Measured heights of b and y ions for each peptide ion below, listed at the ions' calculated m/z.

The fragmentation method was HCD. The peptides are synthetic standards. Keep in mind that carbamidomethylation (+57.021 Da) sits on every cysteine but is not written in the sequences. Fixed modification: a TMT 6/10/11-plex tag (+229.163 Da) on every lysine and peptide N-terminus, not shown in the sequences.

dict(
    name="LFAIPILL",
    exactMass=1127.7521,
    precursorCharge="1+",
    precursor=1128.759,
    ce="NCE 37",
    ions=[(245.1860, 20, "y2+"), (343.2543, 310, "b1+"), (455.3228, 10, "y4+"), (490.3227, 640, "b2+"), (561.3598, 1000, "b3+"), (674.4438, 210, "b4+"), (771.4966, 10, "b5+"), (884.5807, 10, "b6+")]
)

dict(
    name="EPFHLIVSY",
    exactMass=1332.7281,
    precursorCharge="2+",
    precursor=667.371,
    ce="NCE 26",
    ions=[(182.0812, 10, "y1+"), (269.1132, 50, "y2+"), (359.2128, 20, "b1+"), (368.1816, 30, "y3+"), (370.7001, 470, "b4++"), (427.2421, 1000, "b5++"), (481.2657, 20, "y4+"), (483.7841, 810, "b6++"), (533.3184, 550, "b7++"), (576.8344, 190, "b8++"), (603.3340, 70, "b3+"), (740.3929, 110, "b4+"), (853.4769, 80, "b5+"), (966.5610, 60, "b6+"), (1065.6294, 10, "b7+")]
)

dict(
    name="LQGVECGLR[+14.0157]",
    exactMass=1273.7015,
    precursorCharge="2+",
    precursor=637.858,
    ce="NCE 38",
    ions=[(189.1346, 1000, "y1+"), (302.2187, 280, "y2+"), (343.2543, 730, "b1+"), (359.2401, 100, "y3+"), (471.3128, 400, "b2+"), (519.2708, 400, "y4+"), (528.3343, 380, "b3+"), (627.4027, 460, "b4+"), (648.3134, 130, "y5+"), (747.3818, 60, "y6+"), (756.4453, 490, "b5+"), (804.4033, 410, "y7+"), (916.4760, 220, "b6+"), (932.4619, 470, "y8+"), (973.4974, 570, "b7+"), (1086.5815, 160, "b8+")]
)

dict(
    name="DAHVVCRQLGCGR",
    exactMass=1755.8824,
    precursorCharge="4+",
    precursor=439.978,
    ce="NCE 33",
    ions=[(175.1190, 80, "y1+"), (232.1404, 20, "y2+"), (277.1502, 300, "b3++"), (326.6844, 50, "b4++"), (345.1971, 200, "b1+"), (356.5255, 20, "b7+++"), (376.2186, 10, "b5++"), (392.1711, 20, "y3+"), (399.2116, 10, "b8+++"), (416.2343, 350, "b2+"), (423.7218, 20, "y7++"), (447.8924, 70, "y11+++"), (449.1925, 120, "y4+"), (455.9135, 20, "b10+++"), (471.5714, 70, "y12+++"), (503.7371, 260, "y8++"), (534.2845, 40, "b7++"), (553.2713, 1000, "y9++"), (598.3138, 20, "b8++"), (602.8055, 530, "y10++"), (652.3616, 10, "b4+"), (671.3350, 20, "y11++"), (690.3351, 40, "y6+"), (751.4300, 10, "b5+")]
)

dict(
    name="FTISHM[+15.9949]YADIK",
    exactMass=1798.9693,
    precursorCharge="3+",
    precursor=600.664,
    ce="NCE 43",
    ions=[(376.2757, 770, "y1+"), (377.2386, 220, "b1+"), (408.2343, 390, "b5++"), (478.2863, 530, "b2+"), (481.7520, 80, "b6++"), (489.3598, 710, "y2+"), (591.3704, 500, "b3+"), (604.3867, 270, "y3+"), (675.4238, 250, "y4+"), (678.4024, 1000, "b4+"), (815.4613, 60, "b5+"), (838.4872, 140, "y5+")]
)

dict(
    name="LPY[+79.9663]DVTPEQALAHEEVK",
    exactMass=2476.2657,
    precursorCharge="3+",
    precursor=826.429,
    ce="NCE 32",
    ions=[(343.2543, 1000, "b1+"), (376.2757, 280, "y1+"), (435.7478, 540, "y5++"), (471.2663, 180, "y6++"), (475.3441, 200, "y2+"), (527.8083, 110, "y7++"), (563.3269, 90, "y8++"), (604.3867, 330, "y3+"), (627.3562, 70, "y9++"), (691.8775, 20, "y10++"), (733.4293, 500, "y4+"), (740.4039, 380, "y11++"), (790.9277, 60, "y12++"), (798.3636, 170, "b4+"), (840.4619, 70, "y13++"), (870.4882, 510, "y5+"), (872.9291, 70, "b13++"), (897.4321, 160, "b5+"), (937.4504, 60, "b14++"), (941.5254, 350, "y6+"), (998.4797, 450, "b6+"), (1001.9717, 70, "b15++"), (1051.5059, 30, "b16++"), (1054.6094, 140, "y7+"), (1068.0166, 370, "y16++"), (1125.6465, 70, "y8+"), (1224.5751, 80, "b8+"), (1253.7051, 10, "y9+"), (1352.6337, 40, "b9+"), (1423.6708, 40, "b10+"), (1479.8004, 90, "y11+"), (1536.7549, 60, "b11+"), (1580.8481, 10, "y12+"), (1607.7920, 70, "b12+")]
)

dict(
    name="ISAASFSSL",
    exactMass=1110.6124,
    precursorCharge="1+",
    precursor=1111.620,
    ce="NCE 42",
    ions=[(132.1019, 10, "y1+"), (219.1339, 30, "y2+"), (343.2543, 720, "b1+"), (430.2863, 1000, "b2+"), (501.3234, 640, "b3+"), (572.3605, 420, "b4+"), (659.3926, 180, "b5+"), (806.4610, 20, "b6+"), (893.4930, 10, "b7+")]
)

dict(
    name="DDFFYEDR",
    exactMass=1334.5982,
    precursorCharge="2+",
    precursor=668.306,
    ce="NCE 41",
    ions=[(175.1190, 1000, "y1+"), (290.1459, 430, "y2+"), (345.1971, 210, "b1+"), (419.1885, 50, "y3+"), (460.2241, 890, "b2+"), (582.2518, 80, "y4+"), (607.2925, 610, "b3+"), (729.3203, 70, "y5+"), (754.3609, 460, "b4+"), (876.3887, 360, "y6+"), (917.4243, 100, "b5+"), (991.4156, 180, "y7+"), (1046.4668, 40, "b6+"), (1161.4938, 60, "b7+")]
)

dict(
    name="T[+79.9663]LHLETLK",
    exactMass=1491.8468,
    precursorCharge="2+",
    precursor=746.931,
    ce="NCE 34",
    ions=[(376.2757, 1000, "y1+"), (411.1842, 430, "b1+"), (485.3002, 170, "y6++"), (489.3598, 320, "y2+"), (524.2683, 60, "b2+"), (541.8422, 60, "y7++"), (590.4075, 660, "y3+"), (661.3272, 140, "b3+"), (719.4501, 720, "y4+"), (774.4113, 60, "b4+"), (832.5341, 760, "y5+"), (903.4539, 40, "b5+"), (969.5930, 600, "y6+"), (1082.6771, 380, "y7+")]
)

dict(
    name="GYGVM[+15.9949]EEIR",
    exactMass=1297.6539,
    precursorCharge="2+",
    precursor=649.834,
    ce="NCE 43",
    ions=[(175.1190, 820, "y1+"), (287.1917, 290, "b1+"), (288.2030, 1000, "y2+"), (417.2456, 170, "y3+"), (450.2550, 190, "b2+"), (507.2765, 460, "b3+"), (546.2882, 90, "y4+"), (606.3448, 480, "b4+"), (753.3802, 30, "b5+"), (882.4229, 20, "b6+")]
)

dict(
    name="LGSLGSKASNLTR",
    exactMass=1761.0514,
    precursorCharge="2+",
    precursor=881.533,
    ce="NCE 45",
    ions=[(175.1190, 1000, "y1+"), (276.1666, 180, "y2+"), (343.2543, 410, "b1+"), (389.2507, 110, "y3+"), (400.2757, 250, "b2+"), (487.3078, 420, "b3+"), (503.2936, 100, "y4+"), (590.3256, 130, "y5+"), (600.3918, 140, "b4+"), (657.4133, 130, "b5+"), (661.3628, 110, "y6+"), (687.4113, 140, "b10++"), (744.4453, 150, "b6+"), (1018.6207, 110, "y7+"), (1105.6527, 110, "y8+"), (1162.6742, 130, "y9+"), (1419.8118, 150, "y12+")]
)